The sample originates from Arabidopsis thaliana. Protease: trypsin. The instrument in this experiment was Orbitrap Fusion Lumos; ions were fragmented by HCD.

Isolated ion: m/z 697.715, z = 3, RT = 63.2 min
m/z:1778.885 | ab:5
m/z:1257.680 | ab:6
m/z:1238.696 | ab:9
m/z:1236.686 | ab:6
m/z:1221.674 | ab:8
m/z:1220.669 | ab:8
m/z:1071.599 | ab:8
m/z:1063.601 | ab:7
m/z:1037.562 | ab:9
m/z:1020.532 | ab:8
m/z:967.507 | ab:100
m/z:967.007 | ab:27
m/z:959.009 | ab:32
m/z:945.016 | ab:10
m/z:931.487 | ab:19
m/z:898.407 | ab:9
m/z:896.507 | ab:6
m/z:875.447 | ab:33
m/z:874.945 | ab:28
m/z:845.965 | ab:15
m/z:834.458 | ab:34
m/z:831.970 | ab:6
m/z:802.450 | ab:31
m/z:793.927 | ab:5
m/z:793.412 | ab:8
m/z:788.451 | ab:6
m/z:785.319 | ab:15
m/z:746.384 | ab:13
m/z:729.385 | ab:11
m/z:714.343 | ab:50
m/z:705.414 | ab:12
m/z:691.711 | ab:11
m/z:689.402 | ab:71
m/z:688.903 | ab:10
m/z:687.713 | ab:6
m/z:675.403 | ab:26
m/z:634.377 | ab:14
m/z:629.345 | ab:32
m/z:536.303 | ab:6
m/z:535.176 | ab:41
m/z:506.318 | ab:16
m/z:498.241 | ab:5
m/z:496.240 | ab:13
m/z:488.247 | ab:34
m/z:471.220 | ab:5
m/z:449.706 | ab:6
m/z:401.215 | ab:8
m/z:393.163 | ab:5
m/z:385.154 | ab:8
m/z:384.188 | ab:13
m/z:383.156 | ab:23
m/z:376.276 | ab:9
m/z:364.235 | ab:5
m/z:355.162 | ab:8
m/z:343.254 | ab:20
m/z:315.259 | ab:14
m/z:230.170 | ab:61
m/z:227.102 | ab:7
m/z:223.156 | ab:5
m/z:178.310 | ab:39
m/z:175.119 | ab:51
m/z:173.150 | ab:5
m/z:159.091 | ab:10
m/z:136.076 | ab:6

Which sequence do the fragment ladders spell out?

Neutral mass 2090.123 Da (precursor m/z 697.715, 3+).

y series, C-terminal end first, starting from the mass of water plus a proton (19.018):
y1 175.119: +156.101 = R
y3 401.215: +226.096 = a gap consistent with E + P
y4 488.247: +87.032 = S
y6 714.343: +226.096 = a gap consistent with E + P
y7 1071.599: +357.256 = K(+229.16)
y8 1257.680: +186.081 = W
Gap between the last y ion and the whole peptide (MH+): 833.45 = a gap, left open

b ions read from the N-terminal end; the starting point is a proton (1.007):
b1 343.254: +342.247 = L/I with the terminal +229.16
b2 506.318: +163.064 = Y
b3 634.377: +128.059 = Q
b4 705.414: +71.037 = A
b5 834.458: +129.044 = E
b6 1020.532: +186.074 = W

Result: (tmt)-LYQAEWK(tmt)[gap 226.096]S[gap 226.096]R, incomplete where a mass is shown. L stands for leucine or isoleucine, which have the same mass.

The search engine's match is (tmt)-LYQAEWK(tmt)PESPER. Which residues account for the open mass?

226.096 = PE (calculated 226.095)
226.096 = PE (calculated 226.095)
The peptide's calculated mass is 2090.120 Da.

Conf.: 0.99
Peak assignments:
| m/z | ion |
|---|---|
| 136.076 | Imm-Y |
| 159.091 | Imm-W |
| 175.119 | y1 |
| 227.102 | internal PE |
| 230.170 | cleaved tag |
| 315.259 | a1 |
| 343.254 | b1 |
| 384.188 | y3-NH3 |
| 401.215 | y3 |
| 471.220 | y4-NH3 |
| 488.247 | y4 |
| 506.318 | b2 |
| 536.303 | y7++ |
| 629.345 | y8++ |
| 634.377 | b3 |
| 689.402 | b7++ |
| 691.711 | precursor-H2O+++ |
| 705.414 | b4 |
| 714.343 | y6 |
| 729.385 | y10++ |
| 793.412 | y11++ |
| 802.450 | b9++ |
| 834.458 | b5 |
| 845.965 | b10++ |
| 874.945 | y12++ |
| 875.447 | y12++ isotope |
| 959.009 | b12++ |
| 1020.532 | b6 |
| 1071.599 | y7 |
| 1257.680 | y8 |